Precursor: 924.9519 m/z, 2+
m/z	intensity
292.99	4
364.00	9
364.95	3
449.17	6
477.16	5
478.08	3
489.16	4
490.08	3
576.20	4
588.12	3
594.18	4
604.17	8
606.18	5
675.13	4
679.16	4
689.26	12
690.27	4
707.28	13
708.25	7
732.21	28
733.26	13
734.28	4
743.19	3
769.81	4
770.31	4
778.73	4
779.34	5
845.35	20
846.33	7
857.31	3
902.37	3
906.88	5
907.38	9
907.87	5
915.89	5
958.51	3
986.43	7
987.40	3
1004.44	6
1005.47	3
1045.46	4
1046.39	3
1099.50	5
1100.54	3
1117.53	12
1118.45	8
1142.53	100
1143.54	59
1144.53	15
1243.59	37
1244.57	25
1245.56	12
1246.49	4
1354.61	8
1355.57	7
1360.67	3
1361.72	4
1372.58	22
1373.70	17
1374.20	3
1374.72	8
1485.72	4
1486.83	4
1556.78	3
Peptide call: YEAIETPSLLGADAENR
Chance of being right: 0.99
PTMs: none; Chemical formula: C79H125N21O30; Bond coverage: 12 of 16; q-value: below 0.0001; Observed mass: 1847.889 Da; Stretches of unproven order: Y1-E2, A14-R17
Marked peaks: 292.99 b2+ | 364.00 b3+ | 449.17 a4+ | 477.16 b4+ | 489.16 y4+ | 588.12 b5-H2O+ | 604.17 y5+ | 606.18 b5+ | 675.13 y6+ | 689.26 b6-H2O+ | 707.28 b6+ | 708.25 b6+ isotope | 732.21 y7+ | 733.26 y7+ isotope | 845.35 y8+ | 846.33 y8+ isotope | 915.89 parent-H2O++ | 958.51 y9+ | 986.43 b9-H2O+ | 987.40 b9-H2O+ isotope | 1004.44 b9+ | 1005.47 b9+ isotope | 1045.46 y10+ | 1046.39 y10+ isotope | 1099.50 b10-H2O+ | 1100.54 b10-H2O+ isotope | 1117.53 b10+ | 1118.45 b10+ isotope | 1142.53 y11+ | 1143.54 y11+ isotope | 1243.59 y12+ | 1244.57 y12+ isotope | 1354.61 y13-H2O+ | 1360.67 b13+ | 1361.72 b13+ isotope | 1372.58 y13+ | 1373.70 y13+ isotope | 1485.72 y14+ | 1486.83 y14+ isotope | 1556.78 y15+

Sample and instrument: Taxon: Rhizobium cf. leguminosarum. The sample: material: whole cell lysate; treatment: sulfoquinovose. The digest was prepared with trypsin. Spectra were recorded on LTQ Orbitrap Elite using CID fragmentation. The fragment scans are low resolution (about ±0.5 m/z).